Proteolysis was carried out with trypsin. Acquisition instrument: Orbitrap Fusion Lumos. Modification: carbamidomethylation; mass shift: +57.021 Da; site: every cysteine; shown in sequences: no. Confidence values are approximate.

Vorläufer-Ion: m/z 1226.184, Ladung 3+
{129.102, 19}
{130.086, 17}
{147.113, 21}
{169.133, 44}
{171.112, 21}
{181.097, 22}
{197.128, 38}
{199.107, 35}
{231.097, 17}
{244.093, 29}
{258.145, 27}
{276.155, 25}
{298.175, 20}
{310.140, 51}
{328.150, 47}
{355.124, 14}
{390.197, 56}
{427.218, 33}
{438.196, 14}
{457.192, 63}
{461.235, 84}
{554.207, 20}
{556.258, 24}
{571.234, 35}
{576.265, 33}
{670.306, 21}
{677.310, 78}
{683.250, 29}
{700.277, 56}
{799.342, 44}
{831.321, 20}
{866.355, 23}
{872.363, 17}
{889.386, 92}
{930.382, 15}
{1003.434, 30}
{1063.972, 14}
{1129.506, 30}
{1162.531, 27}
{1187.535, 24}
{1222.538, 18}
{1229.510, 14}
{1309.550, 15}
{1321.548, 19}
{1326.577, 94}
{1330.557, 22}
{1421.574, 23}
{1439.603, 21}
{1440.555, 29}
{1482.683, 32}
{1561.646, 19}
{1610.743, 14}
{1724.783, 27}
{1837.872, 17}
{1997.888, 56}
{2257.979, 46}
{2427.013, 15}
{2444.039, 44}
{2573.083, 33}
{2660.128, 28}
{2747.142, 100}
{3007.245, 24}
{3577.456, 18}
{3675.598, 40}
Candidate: VPTEENEMSSEADMECLNQRPPENPDTDANEK, firm
Modifications: only the fixed ones
Formula: C146H230N42O63S3
Calculated mass: 3675.5247 Da
Share of listed intensity explained: 87%
Cleavages seen: 28 of 31
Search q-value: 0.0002
Order not shown by the fragments: A12-D13, P22-E23, P25-D26
Interpreted peaks: 129.102 = y1-18, 130.086 = y1-17, 147.113 = y1, 169.133 = a2, 171.112 = int(PT-28), 181.097 = int(PT-18), 197.128 = b2, 199.107 = int(PT), 231.097 = int(TE), 244.093 = int(EN), 258.145 = y2-18, 276.155 = y2, 298.175 = b3, 310.140 = int(PTE-18), 328.150 = int(PTE), 390.197 = y3, 427.218 = b4, 438.196 = int(PPEN), 457.192 = int(PTEE), 461.235 = y4, 556.258 = b5, 571.234 = int(PTEEN), 576.265 = y5, 670.306 = b6, 677.310 = y6, 700.277 = int(PTEENE), 799.342 = b7, 872.363 = y8-17, 889.386 = y8, 930.382 = b8, 1003.434 = y9, 1063.972 = y18^2, 1129.506 = y19^2, 1222.538 = y21^2, 1229.510 = y11, 1309.550 = y12-17, 1321.548 = y23-18^2, 1326.577 = y12, 1330.557 = y23^2, 1439.603 = y25^2, 1482.683 = y13, 1610.743 = y14, 1724.783 = y15, 1837.872 = y16, 1997.888 = y17, 2257.979 = y19, 2427.013 = y21-17, 2444.039 = y21, 2573.083 = y22, 2660.128 = y23, 2747.142 = y24, 3007.245 = y26, 3577.456 = y31